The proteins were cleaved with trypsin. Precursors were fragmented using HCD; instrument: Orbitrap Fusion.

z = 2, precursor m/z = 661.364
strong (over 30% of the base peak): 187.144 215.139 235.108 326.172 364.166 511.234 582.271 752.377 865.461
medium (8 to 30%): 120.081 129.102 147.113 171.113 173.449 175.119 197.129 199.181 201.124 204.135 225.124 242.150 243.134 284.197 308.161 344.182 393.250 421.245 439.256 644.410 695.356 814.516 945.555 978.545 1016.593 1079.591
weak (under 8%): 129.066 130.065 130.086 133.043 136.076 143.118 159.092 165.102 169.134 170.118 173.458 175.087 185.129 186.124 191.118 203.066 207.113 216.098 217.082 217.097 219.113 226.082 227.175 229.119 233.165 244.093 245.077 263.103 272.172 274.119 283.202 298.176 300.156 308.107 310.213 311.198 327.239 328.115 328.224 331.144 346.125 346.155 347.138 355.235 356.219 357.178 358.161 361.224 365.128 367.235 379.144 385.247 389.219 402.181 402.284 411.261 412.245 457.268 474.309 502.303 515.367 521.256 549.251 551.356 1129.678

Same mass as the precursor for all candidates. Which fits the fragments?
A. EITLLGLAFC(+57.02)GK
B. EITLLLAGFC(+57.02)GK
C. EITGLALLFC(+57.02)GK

A
The matched b and y ions number 13 for A, 11 for B and 8 for C.

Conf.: confident, 99%
Explained peaks: 147.113 y1 +K, 204.135 y2 +G, 364.166 y3 +C(+57.02), 511.234 y4 +F, 582.271 y5 +A, 695.356 y6 +L, 752.377 y7 +G, 865.461 y8 +L, 978.545 y9 +L, 1079.591 y10 +T, 243.134 b2 +EI, 344.182 b3 +T, 457.268 b4 +L, 129.102 y1-H2O, 130.086 y1-NH3, 186.124 y2-H2O, 346.155 y3-H2O, 347.138 y3-NH3, 225.124 b2-H2O, 326.172 b3-H2O, 439.256 b4-H2O, 215.139 a2, 143.118 int(LG-CO), 171.113 int(LG), 185.129 int(LA), 191.118 int(AF-CO), 199.181 int(LL-CO), 219.113 int(AF), 227.175 int(LL), 242.150 int(GLA), 284.197 int(LLG), 308.107 int(FC(+57.02)), 310.213 int(ITL-H2O), 328.224 int(ITL), 355.235 int(LGLA), 365.128 int(FC(+57.02)G), 379.144 int(AFC(+57.02)), 385.247 int(TLLG), 389.219 int(GLAF), 120.081 imm F, 133.043 imm C(cam)